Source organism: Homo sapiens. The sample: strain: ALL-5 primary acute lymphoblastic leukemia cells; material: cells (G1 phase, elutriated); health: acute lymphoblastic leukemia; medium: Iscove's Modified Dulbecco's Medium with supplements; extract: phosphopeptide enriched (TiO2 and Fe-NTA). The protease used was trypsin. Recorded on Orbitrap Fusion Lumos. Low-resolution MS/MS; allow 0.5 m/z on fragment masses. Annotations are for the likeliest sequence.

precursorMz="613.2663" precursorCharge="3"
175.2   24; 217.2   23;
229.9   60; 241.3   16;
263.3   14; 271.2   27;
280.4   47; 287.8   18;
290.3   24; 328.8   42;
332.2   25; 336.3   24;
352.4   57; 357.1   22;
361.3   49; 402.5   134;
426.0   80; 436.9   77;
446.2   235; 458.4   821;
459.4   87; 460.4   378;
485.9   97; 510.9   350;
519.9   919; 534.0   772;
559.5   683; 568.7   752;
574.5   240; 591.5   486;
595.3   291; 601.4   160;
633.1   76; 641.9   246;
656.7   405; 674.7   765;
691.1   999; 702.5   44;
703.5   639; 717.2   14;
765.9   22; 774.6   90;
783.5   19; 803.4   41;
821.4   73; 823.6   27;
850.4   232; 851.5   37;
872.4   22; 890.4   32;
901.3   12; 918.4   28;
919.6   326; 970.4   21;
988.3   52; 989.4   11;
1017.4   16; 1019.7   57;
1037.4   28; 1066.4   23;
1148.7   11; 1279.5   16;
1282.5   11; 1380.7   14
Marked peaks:
y1 +R	175.2
y2 +D	290.3
y3 +A	361.3
y4 +P	458.4
y4++	229.9
y5 +T	559.5
y5++	280.4
y6 +D	674.7
y7 +F	821.4
y8 +S[Phospho]	988.3
y9++ +F	568.7
y10++ +E	633.1
b3 +[TMT6plex]-SEQ	574.5
b4 +E	703.5
b5 +F	850.4
b5++	426.0
b9	1380.7
b9++	691.1
y6-H2O++	328.8
y7-H2O	803.4
y7-H2O++	402.5
y8-H3PO4	890.4
y8-H2O++	485.9
b6-H3PO4	919.6
b6-H3PO4++	460.4
b7-H3PO4++	534.0
b8-H3PO4++	591.5
b9-H3PO4++	641.9
b11-H2O++	765.9
b12-H2O++	823.6
y8-H3PO4++ or b2	446.2
y4 13C	459.4
b5 13C	851.5
y8 13C	989.4
Proposed peptide: [TMT6plex]-SEQEFS[Phospho]FDTPADR 99%
Error: +0.0 ppm
Matched intensity: 75%
Backbone bonds with an ion: 10 of 12
Protein match: Protein SCAF11 (SCAF11, Q99590)
Protein's organism: Homo sapiens
Precursor neutral mass: 1836.777 Da
Order taken from the database: S1-Q3